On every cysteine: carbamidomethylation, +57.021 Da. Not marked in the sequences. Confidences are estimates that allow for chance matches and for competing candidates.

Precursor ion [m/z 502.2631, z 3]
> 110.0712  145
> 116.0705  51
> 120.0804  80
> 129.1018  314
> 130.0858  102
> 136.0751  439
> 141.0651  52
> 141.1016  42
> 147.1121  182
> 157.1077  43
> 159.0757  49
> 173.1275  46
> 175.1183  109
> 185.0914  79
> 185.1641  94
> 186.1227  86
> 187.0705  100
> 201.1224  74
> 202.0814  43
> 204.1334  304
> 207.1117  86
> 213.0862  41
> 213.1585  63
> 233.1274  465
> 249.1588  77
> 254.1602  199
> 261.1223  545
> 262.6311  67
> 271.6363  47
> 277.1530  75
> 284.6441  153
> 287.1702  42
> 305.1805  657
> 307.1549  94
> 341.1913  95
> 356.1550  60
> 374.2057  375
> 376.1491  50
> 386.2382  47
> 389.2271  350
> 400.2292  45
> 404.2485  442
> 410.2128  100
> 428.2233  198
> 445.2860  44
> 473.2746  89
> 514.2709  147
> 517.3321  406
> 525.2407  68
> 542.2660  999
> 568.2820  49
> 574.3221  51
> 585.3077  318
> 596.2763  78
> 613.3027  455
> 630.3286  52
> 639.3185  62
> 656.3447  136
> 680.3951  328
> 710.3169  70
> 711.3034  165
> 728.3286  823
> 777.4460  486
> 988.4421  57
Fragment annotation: 129.1018 = y1-H2O; 130.0858 = y1-NH3; 136.0751 = immonium Y; 141.0651 = int TG-H2O; 147.1121 = y1; 159.0757 = int TG; 173.1275 = int VT-CO; 185.0914 = int PS; 185.1641 = int IV-CO; 186.1227 = y2-H2O; 187.0705 = int AD; 201.1224 = int VT; 202.0814 = int SN; 204.1334 = y2; 213.0862 = int DP; 213.1585 = int IV; 233.1274 = int PY-CO; 249.1588 = int YI-CO; 254.1602 = b2; 261.1223 = int PY; 262.6311 = b5-H2O++; 271.6363 = b5++; 277.1530 = int YI; 287.1702 = y3-H2O; 305.1805 = y3; 307.1549 = b6++; 341.1913 = b3; 356.1550 = b7-NH3++; 374.2057 = int PYI; 376.1491 = int DPY; 386.2382 = y4-H2O; 389.2271 = y7++; 400.2292 = a4; 404.2485 = y4; 410.2128 = b4-H2O; 428.2233 = b4; 473.2746 = int PYIV; 514.2709 = a5; 517.3321 = y5; 525.2407 = b5-NH3; 542.2660 = b5; 574.3221 = int PYIVT; 585.3077 = a6; 596.2763 = b6-NH3; 613.3027 = b6; 680.3951 = y6; 710.3169 = b7-H2O; 711.3034 = b7-NH3; 728.3286 = b7; 777.4460 = y7; 988.4421 = b9
Putative peptide: RPSSNADPYIVTGK (confidence 99%)
Chemical formula: C65H105N19O22 | Calculated mass: 1503.7682 Da | Intensity explained: 91% | Bond coverage: 12 of 13 | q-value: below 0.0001 | Protein match: Glutamine synthetase (PTTT1_LOCUS15412, A0A8J9X178) | Residues the ladder does not order: R1-P2

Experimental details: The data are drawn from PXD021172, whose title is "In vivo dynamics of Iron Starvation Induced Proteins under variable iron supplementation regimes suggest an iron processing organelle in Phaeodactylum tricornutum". Species sampled: Phaeodactylum tricornutum. Sample conditions: material: cells. The sample was digested using trypsin. The mass spectrometer used for acquisition was Q Exactive Plus.